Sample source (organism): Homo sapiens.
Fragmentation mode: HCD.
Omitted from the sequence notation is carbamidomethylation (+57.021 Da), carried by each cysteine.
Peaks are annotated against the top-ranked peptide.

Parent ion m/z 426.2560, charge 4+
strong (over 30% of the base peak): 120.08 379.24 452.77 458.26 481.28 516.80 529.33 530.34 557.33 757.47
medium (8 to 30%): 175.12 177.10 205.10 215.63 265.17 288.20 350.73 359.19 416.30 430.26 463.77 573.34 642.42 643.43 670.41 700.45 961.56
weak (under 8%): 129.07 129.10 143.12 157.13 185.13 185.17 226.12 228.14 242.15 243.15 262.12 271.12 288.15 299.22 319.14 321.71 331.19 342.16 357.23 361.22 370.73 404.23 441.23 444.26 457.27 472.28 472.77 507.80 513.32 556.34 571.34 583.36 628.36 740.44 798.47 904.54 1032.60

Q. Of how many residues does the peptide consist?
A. Its length is 16 residues.

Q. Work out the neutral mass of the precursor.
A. 1700.995 Da. Working: subtract the proton mass 1.00728 from the m/z, then multiply by 4.

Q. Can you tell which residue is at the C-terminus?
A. Arginine, symbol R.

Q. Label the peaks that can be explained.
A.
120.08	imm F
129.07	int AG
157.13	int LA-CO
175.12	y1+
177.10	int GF-CO
185.13	int LA
205.10	int GF
228.14	int LN
242.15	int LAG
243.15	int NK
262.12	int GFG
271.12	b2-NH3+
288.15	b2+
288.20	y2+
319.14	int GFGG
331.19	a3+
342.16	b3-NH3+
350.73	y6++
359.19	b3+
370.73	y7-NH3++
379.24	y7++
416.30	y3+
430.26	a4+
441.23	b4-NH3+
444.26	y8-NH3++
452.77	y8++
458.26	b4+
472.28	b14+++
472.77	y9-NH3++
481.28	y9++
513.32	y4-NH3+
516.80	y10++
529.33	a5+
530.34	y4+
557.33	b5+
573.34	y11++
642.42	a6+
643.43	y5+
670.41	b6+
700.45	y6+
740.44	y7-NH3+
757.47	y7+
798.47	b8+
904.54	y8+
961.56	y9+
1032.60	y10+

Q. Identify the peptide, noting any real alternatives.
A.
1. MRAVVLAGFGGLNKLR, confident